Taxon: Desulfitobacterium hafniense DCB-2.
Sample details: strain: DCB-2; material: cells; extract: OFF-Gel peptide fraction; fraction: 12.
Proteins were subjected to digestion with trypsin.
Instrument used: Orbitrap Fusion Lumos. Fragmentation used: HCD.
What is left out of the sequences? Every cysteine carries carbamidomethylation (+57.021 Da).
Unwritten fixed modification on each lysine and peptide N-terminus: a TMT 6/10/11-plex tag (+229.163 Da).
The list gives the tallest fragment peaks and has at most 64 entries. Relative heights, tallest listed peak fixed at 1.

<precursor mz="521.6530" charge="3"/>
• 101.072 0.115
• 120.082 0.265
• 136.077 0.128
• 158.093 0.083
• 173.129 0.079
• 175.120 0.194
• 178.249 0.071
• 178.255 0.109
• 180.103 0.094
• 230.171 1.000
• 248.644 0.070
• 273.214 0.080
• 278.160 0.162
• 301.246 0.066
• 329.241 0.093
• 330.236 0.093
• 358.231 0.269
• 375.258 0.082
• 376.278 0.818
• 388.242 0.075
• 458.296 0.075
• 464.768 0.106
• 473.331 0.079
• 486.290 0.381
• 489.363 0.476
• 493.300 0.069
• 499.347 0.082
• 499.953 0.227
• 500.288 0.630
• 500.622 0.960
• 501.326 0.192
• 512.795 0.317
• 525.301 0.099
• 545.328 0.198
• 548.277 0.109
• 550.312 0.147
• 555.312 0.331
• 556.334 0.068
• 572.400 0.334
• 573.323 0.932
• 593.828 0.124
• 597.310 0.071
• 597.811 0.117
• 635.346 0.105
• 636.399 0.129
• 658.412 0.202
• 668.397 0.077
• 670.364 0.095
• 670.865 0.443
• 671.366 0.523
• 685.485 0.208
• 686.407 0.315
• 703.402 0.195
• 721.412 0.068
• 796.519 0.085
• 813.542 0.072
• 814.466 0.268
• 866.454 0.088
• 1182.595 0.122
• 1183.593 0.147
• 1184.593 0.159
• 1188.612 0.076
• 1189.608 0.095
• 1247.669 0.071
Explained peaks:
| m/z | ion |
|---|---|
| 230.171 | intact tag |
| 573.323 | b4 |
| 376.278 | y1 |
| 489.363 | y2 |
| 486.290 | b3 |
| 572.400 | y3-CH4SO |
| 555.312 | b4-H2O |
| 686.407 | b5 |
| 358.231 | b2 |
| 814.466 | b6 |
| 685.485 | y4-CH4SO |
| 658.412 | a5 |
| 545.328 | a4 |
| 636.399 | y3 |
| 101.072 | imm. Q |
| 330.236 | a2 |
| 668.397 | b5-H2O |
| 458.296 | a3 |
| 813.542 | y5-CH4SO |
Top hit: GAQSIQLM(ox)IK
Conf.: 0.99
Elemental formula: C63[13C]8H125N15[15N]2O19S
Calculated monoisotopic mass: 1561.9267 Da
Mass error: +6.7 ppm
Matched intensity: 46%
Bonds covered: 8 of 9
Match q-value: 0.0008
Observed mass: 1561.937 Da
Order not shown by the fragments: G1-A2